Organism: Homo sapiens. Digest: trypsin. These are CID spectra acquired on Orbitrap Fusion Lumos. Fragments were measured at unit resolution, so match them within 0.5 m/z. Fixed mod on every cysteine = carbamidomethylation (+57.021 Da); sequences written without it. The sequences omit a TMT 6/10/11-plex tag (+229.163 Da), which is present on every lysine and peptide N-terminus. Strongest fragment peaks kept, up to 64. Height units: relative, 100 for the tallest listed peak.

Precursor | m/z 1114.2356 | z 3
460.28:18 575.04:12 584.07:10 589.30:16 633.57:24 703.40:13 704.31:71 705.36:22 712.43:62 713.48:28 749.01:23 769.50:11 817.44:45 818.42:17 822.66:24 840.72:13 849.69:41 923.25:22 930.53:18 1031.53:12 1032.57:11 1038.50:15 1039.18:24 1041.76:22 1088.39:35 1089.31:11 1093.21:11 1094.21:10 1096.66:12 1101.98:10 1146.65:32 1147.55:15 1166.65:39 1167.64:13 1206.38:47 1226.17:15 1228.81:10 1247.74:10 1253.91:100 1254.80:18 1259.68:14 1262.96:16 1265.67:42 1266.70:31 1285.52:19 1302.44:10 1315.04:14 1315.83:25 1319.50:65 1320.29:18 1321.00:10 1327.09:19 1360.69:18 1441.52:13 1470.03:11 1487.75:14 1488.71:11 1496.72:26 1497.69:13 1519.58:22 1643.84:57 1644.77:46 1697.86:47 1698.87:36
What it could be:
- DGGPGVGPNSVVCAFPIDLLDTLIDEGVER [99%]
Modifications: only the fixed ones; Calculated monoisotopic mass: 3339.6860 Da; Source protein: Macrophage-stimulating protein receptor (MST1R, Q04912); Residues: 355-384; Organism: Homo sapiens; Observed mass: 3339.685 Da
Assigned peaks:
460.28 18 y4
575.04 12 n/a
584.07 10 n/a
589.30 16 y5
633.57 24 n/a
703.40 13 n/a
704.31 71 y6
705.36 22 y6 iso1
712.43 62 b6
713.48 28 b6 iso1
749.01 23 b14(2+)
769.50 11 b7
817.44 45 y7
818.42 17 y7 iso1
822.66 24 b15(2+)
840.72 13 n/a
849.69 41 y15(2+)
923.25 22 y16(2+)
930.53 18 y8
1031.53 12 y9
1032.57 11 n/a
1038.50 15 y18(2+)
1039.18 24 n/a
1041.76 22 b19(2+)
1088.39 35 y19(2+)
1089.31 11 n/a
1093.21 11 n/a
1094.21 10 n/a
1096.66 12 n/a
1101.98 10 n/a
1146.65 32 y10
1147.55 15 y10 iso1
1166.65 39 b11
1167.64 13 b11 iso1
1206.38 47 b22(2+)
1226.17 15 n/a
1228.81 10 n/a
1247.74 10 b12-H2O
1253.91 100 b23-H2O(2+)
1254.80 18 n/a
1259.68 14 y11
1262.96 16 b23(2+)
1265.67 42 b12
1266.70 31 b12 iso1
1285.52 19 n/a
1302.44 10 n/a
1315.04 14 y24(2+)
1315.83 25 n/a
1319.50 65 b24(2+)
1320.29 18 n/a
1321.00 10 n/a
1327.09 19 n/a
1360.69 18 n/a
1441.52 13 b26(2+) or y27(2+)
1470.03 11 b27(2+) or y28(2+)
1487.75 14 y13
1488.71 11 y13 iso1
1496.72 26 b14
1497.69 13 b14 iso1
1519.58 22 b28(2+)
1643.84 57 b15
1644.77 46 b15 iso1
1697.86 47 y15
1698.87 36 y15 iso1